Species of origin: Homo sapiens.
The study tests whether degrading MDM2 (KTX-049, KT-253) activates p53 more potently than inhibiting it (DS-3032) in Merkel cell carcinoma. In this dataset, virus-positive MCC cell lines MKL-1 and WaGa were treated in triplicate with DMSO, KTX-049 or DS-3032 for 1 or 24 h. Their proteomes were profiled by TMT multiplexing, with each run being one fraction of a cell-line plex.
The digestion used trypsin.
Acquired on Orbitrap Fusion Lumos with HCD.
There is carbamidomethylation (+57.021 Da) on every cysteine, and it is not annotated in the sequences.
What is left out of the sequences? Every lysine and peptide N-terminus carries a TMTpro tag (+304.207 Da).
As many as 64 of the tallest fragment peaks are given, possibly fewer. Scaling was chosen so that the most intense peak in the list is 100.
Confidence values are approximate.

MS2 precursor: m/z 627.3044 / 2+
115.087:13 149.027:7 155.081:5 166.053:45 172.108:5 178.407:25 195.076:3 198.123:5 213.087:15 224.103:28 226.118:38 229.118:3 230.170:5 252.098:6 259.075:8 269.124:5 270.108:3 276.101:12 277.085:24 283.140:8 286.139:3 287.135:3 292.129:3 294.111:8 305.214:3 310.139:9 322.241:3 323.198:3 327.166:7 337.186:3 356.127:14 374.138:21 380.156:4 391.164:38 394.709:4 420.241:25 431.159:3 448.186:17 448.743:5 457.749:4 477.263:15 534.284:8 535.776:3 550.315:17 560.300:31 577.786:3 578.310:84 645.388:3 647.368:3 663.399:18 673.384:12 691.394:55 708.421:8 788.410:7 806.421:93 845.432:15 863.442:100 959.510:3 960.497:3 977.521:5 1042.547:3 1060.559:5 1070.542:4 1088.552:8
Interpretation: DGTLDGPQM(+15.99)
Assignment confidence: high, 99%
Mods: oxidation on M9 | Chemical formula: C45[13C]7H85N11[15N]2O20S | Theoretical neutral mass: 1252.5930 Da | Precursor error: +1.0 ppm | Explained intensity: 77% | Cleavages seen: 8 of 8 | From protein: Methylthioribose-1-phosphate isomerase (MRI1, Q9BV20) | Position in protein: 361-369 | Taxon: Homo sapiens | Stretches of unproven order: none
Assignments:
115.087 13 none
149.027 7 none
155.081 5 GP internal
166.053 45 y1+
172.108 5 none
178.407 25 none
195.076 3 none
198.123 5 PQ-CO internal
213.087 15 none
224.103 28 none
226.118 38 PQ internal
229.118 3 LD internal
230.170 5 none
252.098 6 none
259.075 8 none
269.124 5 none
270.108 3 DGP internal
276.101 12 y2-H2O+
277.085 24 y2-NH3+
283.140 8 GPQ internal
286.139 3 LDG internal
287.135 3 none
292.129 3 none
294.111 8 y2+
305.214 3 tag ion
310.139 9 none
322.241 3 none
323.198 3 none
327.166 7 y3-CH4SO+
337.186 3 none
356.127 14 none
374.138 21 y3-NH3+
380.156 4 none
391.164 38 y3+
394.709 4 none
420.241 25 b1+
431.159 3 y4-NH3+
448.186 17 y4+
448.743 5 none
457.749 4 none
477.263 15 b2+
534.284 8 none
535.776 3 none
550.315 17 a3+
560.300 31 b3-H2O+
577.786 3 none
578.310 84 b3+
645.388 3 none
647.368 3 none
663.399 18 a4+
673.384 12 b4-H2O+
691.394 55 b4+
708.421 8 none
788.410 7 b5-H2O+
806.421 93 b5+
845.432 15 b6-H2O+
863.442 100 b6+
959.510 3 none
960.497 3 b7+
977.521 5 none
1042.547 3 none
1060.559 5 a8+
1070.542 4 b8-H2O+
1088.552 8 b8+